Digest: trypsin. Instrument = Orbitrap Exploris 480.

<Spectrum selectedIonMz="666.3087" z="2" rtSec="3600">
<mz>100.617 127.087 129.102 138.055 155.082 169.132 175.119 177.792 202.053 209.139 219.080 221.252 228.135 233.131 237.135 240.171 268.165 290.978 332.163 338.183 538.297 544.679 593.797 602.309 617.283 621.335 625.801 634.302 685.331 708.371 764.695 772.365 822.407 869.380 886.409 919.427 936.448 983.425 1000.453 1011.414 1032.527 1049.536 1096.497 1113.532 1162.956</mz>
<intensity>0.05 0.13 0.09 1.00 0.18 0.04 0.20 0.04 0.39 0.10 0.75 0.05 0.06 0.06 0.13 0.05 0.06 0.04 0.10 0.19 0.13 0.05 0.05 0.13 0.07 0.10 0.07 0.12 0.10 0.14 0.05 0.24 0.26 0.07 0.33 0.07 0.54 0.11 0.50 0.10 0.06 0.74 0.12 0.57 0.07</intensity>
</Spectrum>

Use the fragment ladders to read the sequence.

Taking the precursor at m/z 666.3087 with its charge of 2+, we get a neutral mass of 1330.603 Da.

y-ion ladder, read starting at the C-terminus, from H2O plus a proton (19.018):
y1 175.119: +156.101 = R
y2 338.183: +163.064 = Y
y4 538.297: +200.114 = maybe L/I + S, or T + V; order not shown
y5 685.331: +147.034 = M(+15.99)
y6 772.365: +87.034 = S
y7 886.409: +114.044 = N
y8 1000.453: +114.044 = N
y9 1113.532: +113.079 = L/I
Delta (MH+ - last y): 218.08 = maybe A + M(+15.99), or M + S; order not shown

b ladder, starting at 1.007 for a proton, read from the N-terminus:
b2 219.080: +218.073 = maybe A + M(+15.99), or M + S; order not shown
b3 332.163: +113.083 = L/I

From these steps alone: [218.073]LNNSM[+15.9949][200.114]YR. Any L could be I.

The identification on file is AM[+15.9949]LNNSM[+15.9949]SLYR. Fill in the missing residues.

AM[+15.9949] accounts for the 218.073 gap (calc. 218.073).
SL accounts for the 200.114 gap (calc. 200.116).
Calculated mass 1330.601 Da; observed 1330.603 Da.

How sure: 99%
Peak assignments: 175.119 (y1 +R), 338.183 (y2 +Y), 538.297 (y4 +SL), 685.331 (y5 +M[+15.9949]), 772.365 (y6 +S), 886.409 (y7 +N), 1000.453 (y8 +N), 1113.532 (y9 +L), 219.080 (b2 +AM[+15.9949]), 332.163 (b3 +L), 621.335 (y5-64), 708.371 (y6-64), 822.407 (y7-64), 869.380 (y7-17), 936.448 (y8-64), 983.425 (y8-17), 1049.536 (y9-64), 1096.497 (y9-17), 155.082 (b2-64), 268.165 (b3-64), 228.135 (internal LN)